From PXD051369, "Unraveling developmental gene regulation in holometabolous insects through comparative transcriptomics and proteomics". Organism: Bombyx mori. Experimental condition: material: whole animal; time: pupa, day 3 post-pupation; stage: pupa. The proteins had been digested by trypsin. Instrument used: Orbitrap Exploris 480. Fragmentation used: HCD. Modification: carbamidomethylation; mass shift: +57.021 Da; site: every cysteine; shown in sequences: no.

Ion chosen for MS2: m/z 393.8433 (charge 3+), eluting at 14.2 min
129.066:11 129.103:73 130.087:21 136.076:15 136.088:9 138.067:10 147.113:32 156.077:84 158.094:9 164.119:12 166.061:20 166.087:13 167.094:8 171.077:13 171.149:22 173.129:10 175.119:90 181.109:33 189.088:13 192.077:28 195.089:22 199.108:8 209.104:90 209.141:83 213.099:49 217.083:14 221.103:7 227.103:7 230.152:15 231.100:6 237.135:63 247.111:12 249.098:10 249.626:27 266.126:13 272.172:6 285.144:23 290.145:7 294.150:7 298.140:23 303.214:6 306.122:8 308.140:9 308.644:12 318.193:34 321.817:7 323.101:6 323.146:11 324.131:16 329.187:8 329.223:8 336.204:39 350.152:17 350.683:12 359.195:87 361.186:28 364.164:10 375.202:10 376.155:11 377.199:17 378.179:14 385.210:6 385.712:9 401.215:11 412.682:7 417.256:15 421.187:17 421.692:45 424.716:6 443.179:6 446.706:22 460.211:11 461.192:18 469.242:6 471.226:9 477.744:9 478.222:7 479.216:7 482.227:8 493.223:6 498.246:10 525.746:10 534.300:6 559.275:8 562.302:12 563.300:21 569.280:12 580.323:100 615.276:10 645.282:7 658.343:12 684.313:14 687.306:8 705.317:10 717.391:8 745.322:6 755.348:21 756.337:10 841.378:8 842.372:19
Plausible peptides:
  TDAHADAHADR | 99%
Theoretical neutral mass: 1178.5065 Da
Precursor mass error: +1.4 ppm
Explained intensity: 18%
Cleavages seen: 9 of 10
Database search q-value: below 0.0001
Residues whose order the peaks leave open: T1-D2
Explained peaks:
* 175.12 = y1
* 290.15 = y2
* 361.19 = y3
* 498.25 = y4
* 249.63 = y4++
* 569.28 = y5
* 285.14 = y5++
* 684.31 = y6
* 755.35 = y7
* 378.18 = y7++
* 446.71 = y8++
* 298.14 = y8+++
* 482.23 = y9++
* 321.82 = y9+++
* 217.08 = b2
* 306.12 = b6++
* 158.09 = y1-NH3
* 189.09 = a2
Likely interfering peptide: HVVPEHQHGH (3+), giving y1 156.08, y2 213.10, b2 237.14, b3 336.20, b5 562.30, y5 615.28, y7 841.38